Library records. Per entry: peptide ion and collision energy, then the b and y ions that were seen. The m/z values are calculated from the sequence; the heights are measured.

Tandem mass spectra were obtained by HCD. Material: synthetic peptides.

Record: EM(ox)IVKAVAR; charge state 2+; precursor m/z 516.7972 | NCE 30
<pre>
175.119   33 (y1)
246.156   14 (y2)
272.682   5 (y5++)
277.085   53 (b2)
322.216   9 (y6++)
345.224   17 (y3)
378.758   24 (y7++)
390.169   23 (b3)
416.262   63 (y4)
452.276   35 (y8++)
489.238   8 (b4)
544.357   100 (y5)
643.425   74 (y6)
688.370   3 (b6)
756.509   62 (y7)
787.438   2 (b7)
858.475   3 (b8)
</pre>

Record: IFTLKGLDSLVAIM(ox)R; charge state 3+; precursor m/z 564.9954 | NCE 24
<pre>
175.119   2 (y1)
218.123   2 (y3++)
253.641   6 (y4++)
261.160   21 (b2)
303.176   23 (y5++)
322.154   7 (y2)
359.718   2 (y6++)
362.207   3 (b3)
403.234   1 (y7++)
435.238   33 (y3)
444.763   1 (b8++)
488.279   8 (b9++)
506.276   100 (y4)
544.821   15 (b10++)
594.355   12 (b11++)
603.386   2 (b5)
605.344   71 (y5)
609.847   5 (y11++)
629.874   4 (b12++)
666.389   7 (y12++)
716.913   86 (y13++)
718.428   5 (y6)
773.492   2 (b7)
790.447   27 (y14++)
805.460   3 (y7)
888.519   4 (b8)
920.487   1 (y8)
975.551   28 (b9)
1088.635   36 (b10)
1187.703   3 (b11)
1258.741   2 (b12)
</pre>

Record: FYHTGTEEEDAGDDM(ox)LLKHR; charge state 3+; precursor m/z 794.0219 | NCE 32
<pre>
175.119   53 (y1)
312.178   82 (y2)
407.242   35 (y6++)
440.273   59 (y3)
448.198   100 (b3)
464.755   35 (y7++)
549.246   35 (b4)
553.357   18 (y4)
586.298   41 (y10++)
606.267   12 (b5)
666.441   18 (y5)
916.410   59 (y16++)
928.503   12 (y7)
966.934   100 (y17++)
1035.463   41 (y18++)
1094.443   12 (b9)
1100.552   35 (y9)
1209.469   18 (b10)
</pre>

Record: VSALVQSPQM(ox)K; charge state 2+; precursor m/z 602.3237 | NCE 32
<pre>
147.113   6 (y1)
187.108   27 (b2)
258.145   73 (b3)
294.148   23 (y2)
367.679   6 (y6++)
371.229   76 (b4)
417.213   6 (y7++)
422.207   6 (y3)
470.297   11 (b5)
473.755   4 (y8++)
509.273   1 (y9++)
519.260   100 (y4)
598.356   2 (b6)
606.292   90 (y5)
685.388   2 (b7)
734.350   71 (y6)
833.419   91 (y7)
946.503   27 (y8)
1017.540   21 (y9)
1104.572   15 (y10)
</pre>